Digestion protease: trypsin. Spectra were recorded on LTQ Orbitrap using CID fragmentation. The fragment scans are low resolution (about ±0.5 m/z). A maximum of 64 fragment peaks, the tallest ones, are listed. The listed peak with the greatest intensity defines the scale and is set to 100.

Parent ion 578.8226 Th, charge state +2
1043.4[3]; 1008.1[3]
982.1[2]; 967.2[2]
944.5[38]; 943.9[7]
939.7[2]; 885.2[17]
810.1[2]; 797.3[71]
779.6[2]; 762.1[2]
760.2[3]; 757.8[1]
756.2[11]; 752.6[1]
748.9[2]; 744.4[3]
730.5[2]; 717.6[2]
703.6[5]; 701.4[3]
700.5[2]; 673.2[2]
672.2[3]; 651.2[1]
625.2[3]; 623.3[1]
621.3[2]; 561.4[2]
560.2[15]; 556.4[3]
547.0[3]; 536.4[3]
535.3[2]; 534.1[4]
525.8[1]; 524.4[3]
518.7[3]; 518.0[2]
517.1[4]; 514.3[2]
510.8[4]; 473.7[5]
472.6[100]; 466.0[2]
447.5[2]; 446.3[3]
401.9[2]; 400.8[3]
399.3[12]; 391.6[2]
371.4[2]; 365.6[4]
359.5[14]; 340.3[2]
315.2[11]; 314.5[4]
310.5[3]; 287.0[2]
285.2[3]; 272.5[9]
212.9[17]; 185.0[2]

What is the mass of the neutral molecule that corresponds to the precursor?
1155.631 Da, calculated as (m/z − 1.00728) × 2.

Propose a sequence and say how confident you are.
IVFPEGLEPR
Match confidence: almost certain, 99%

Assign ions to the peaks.
472.6 (y8^2), 797.3 (y7), 944.5 (y8), 885.2 (b8), 212.9 (b2), 399.3 (y7^2), 756.2 (b7), 625.2 (b6-H2O), 1043.4 (y9), 185.0 (a2)

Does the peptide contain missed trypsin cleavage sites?
Zero missed sites.

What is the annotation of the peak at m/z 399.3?
The peak at m/z 399.3 is assigned to y7^2, which represents the last 7 residues (PEGLEPR), charge 2+.

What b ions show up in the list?
b2, b7 and b8.